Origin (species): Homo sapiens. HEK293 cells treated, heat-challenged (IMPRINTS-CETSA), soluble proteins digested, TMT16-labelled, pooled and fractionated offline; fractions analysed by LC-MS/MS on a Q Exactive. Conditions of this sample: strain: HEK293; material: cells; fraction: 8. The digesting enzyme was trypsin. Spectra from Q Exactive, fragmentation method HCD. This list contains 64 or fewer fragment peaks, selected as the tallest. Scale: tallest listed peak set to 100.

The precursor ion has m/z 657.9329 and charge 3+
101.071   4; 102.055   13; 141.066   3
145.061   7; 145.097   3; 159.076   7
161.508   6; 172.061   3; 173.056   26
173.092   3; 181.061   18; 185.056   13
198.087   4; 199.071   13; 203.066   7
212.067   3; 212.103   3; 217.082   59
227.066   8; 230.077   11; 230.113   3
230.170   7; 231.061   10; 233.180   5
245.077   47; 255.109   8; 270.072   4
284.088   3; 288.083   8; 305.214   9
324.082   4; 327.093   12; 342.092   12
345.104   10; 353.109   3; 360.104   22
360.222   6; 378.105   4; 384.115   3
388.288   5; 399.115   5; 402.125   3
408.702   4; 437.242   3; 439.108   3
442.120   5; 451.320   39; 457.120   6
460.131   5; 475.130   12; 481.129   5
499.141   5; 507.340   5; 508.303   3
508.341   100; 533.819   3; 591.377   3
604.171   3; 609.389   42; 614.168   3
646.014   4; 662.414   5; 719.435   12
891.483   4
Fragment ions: 451.320 y1 +K(tmtpro) | 508.341 y2 +G | 609.389 y3 +T | 245.077 b2 +DE | 360.104 b3 +D | 475.130 b4 +D | 604.171 b5 +E | 591.377 y3-H2O | 662.414 y4-H2O | 719.435 y5-H2O | 360.222 y5-H2O++ | 891.483 y7-H2O | 227.066 b2-H2O | 342.092 b3-H2O | 457.120 b4-H2O | 217.082 a2 | 141.066 internal TG-H2O | 145.061 internal DG-CO | 145.097 internal AT-CO | 159.076 internal TG | 173.056 internal DG | 173.092 internal AT | 203.066 internal DD-CO | 212.103 internal GAT-H2O | 230.077 internal GDG | 230.113 internal GAT | 231.061 internal DD | 288.083 internal DGD | 345.104 internal DGDG | 102.055 immonium E | 305.214 cleaved tag
Candidate: DEDDEDGDGDGDGATGK(tmtpro)
Estimated confidence: high
Modifications: a TMTpro tag on K17 | Molecular formula: C69[13C]7H115N19[15N]2O40 | Bond coverage: 7 of 16 | Protein: Methionine aminopeptidase 2 (METAP2, P50579) | Residues: 82-98 | Species: Homo sapiens | Observed mass: 1970.777 Da | Residues whose order the peaks leave open: D1-E2, D6-A14